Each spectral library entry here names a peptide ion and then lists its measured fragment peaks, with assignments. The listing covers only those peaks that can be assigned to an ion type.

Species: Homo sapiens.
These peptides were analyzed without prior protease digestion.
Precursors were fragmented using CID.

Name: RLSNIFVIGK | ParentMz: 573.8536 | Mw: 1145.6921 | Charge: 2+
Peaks
186.123   9 <y2-H2O>
204.134   26 <y2>
317.218   33 <y3>
416.286   10 <y4>
556.353   11 <a5>
584.351   19 <b5>
731.421   39 <b6>
802.489   8 <a7>
813.466   6 <b7-NH3>
830.488   100 <b7>
877.507   7 <y8>
915.573   13 <a8>
943.572   91 <b8>
1000.593   33 <b9>
$$$$
P(correct): 99%